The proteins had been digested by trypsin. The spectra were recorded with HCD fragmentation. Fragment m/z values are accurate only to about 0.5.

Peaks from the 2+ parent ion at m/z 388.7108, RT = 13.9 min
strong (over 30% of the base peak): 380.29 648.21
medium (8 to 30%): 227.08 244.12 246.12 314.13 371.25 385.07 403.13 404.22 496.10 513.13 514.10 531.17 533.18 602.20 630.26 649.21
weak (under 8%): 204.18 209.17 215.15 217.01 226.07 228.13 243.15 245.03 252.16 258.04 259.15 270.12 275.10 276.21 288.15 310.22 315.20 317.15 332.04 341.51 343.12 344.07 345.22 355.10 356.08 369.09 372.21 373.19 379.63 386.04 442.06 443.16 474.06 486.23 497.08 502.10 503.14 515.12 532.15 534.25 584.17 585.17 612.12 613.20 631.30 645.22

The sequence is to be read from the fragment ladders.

The neutral mass is 775.407 Da for the 2+ precursor at m/z 388.7108.

y-ion series, C-terminus onward, starting at 19.018 (water plus a proton):
y2 246.12: +227.10 = a gap, perhaps A + R, or K/Q + V, or L/I + N
y3 317.15: +71.03 = A
y4 404.22: +87.07 = S
y5 533.18: +128.96 = E
y6 648.21: +115.03 = D
Intact peptide (MH+) less the final y ion: 128.20 = K/Q

Here is the b series, read from the N-terminus and starting from a proton (1.007):
b2 244.12: +243.11 = a gap, perhaps D + K/Q, or E + N, or G + W, or R + S
b 531.17: +287.05 = a gap, perhaps M + R, or T + W
b 630.26: +99.09 = V
Final b -> MH+ less water: 128.14 = K/Q

It matches KDESAVK, which is 775.408 Da by calculation. Note that the steps do not separate K from Q.

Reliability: very strong
Assigned peaks: 648.21 [y6]; 531.17 [b5]; 533.18 [y5]; 246.12 [y2]; 630.26 [b6]; 514.10 [b5-NH3]; 404.22 [y4]; 649.21 [y6 isotope]; 227.08 [b2-NH3]; 244.12 [b2]; 513.13 [b5-H2O]; 515.12 [b5-NH3 isotope]; 317.15 [y3]; 356.08 [b3-NH3]; 613.20 [b6-NH3]; 443.16 [b4-NH3]; 226.07 [b2-H2O]; 345.22 [a3]; 534.25 [y5 isotope]; 532.15 [b5 isotope]; 355.10 [b3-H2O]